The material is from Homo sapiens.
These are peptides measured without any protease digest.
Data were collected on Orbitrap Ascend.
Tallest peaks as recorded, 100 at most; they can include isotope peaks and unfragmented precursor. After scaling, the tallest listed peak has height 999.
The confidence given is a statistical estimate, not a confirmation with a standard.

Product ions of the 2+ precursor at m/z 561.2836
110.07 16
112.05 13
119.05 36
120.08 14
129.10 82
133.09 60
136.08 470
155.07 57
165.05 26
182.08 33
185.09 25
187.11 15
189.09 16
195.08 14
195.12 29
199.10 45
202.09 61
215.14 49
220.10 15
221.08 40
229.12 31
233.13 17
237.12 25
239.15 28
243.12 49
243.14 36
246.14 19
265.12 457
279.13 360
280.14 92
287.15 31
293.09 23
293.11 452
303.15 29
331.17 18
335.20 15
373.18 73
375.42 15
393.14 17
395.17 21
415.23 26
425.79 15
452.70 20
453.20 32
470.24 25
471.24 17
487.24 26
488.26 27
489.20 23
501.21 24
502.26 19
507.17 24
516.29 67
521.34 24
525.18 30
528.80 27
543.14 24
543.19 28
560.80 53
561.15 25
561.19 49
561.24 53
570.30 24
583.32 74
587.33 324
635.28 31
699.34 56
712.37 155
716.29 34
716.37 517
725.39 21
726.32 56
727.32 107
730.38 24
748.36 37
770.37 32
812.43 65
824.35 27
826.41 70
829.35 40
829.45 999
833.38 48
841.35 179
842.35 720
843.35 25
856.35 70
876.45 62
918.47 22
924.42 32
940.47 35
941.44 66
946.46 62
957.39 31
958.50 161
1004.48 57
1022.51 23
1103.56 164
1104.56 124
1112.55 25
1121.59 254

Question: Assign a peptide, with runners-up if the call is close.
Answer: YEIEARNQV (99%)

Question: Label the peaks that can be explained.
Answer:
m/z 246.14: y2
m/z 516.29: y4
m/z 587.33: y5
m/z 716.37: y6
m/z 829.45: y7
m/z 415.23: y7++
m/z 958.50: y8
m/z 293.11: b2
m/z 1004.48: b8
m/z 229.12: y2-NH3
m/z 570.30: y5-NH3
m/z 699.34: y6-NH3
m/z 812.43: y7-NH3
m/z 373.18: b6-NH3++
m/z 265.12: a2
m/z 215.14: int EI-CO
m/z 243.14: int EI
m/z 136.08: immonium Y

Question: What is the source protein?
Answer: Macrophage metalloelastase (MMP12, P39900), residues 336 to 344.

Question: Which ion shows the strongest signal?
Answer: Peak m/z 829.45 -> y7: the last 7 residues (IEARNQV), charge 1+.

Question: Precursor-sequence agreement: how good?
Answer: The calculated m/z equals 561.2829; accordingly, the error equals +1.2 ppm.

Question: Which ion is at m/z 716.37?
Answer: What appears at m/z 716.37 is y6, namely the last 6 residues (EARNQV), charge 1+.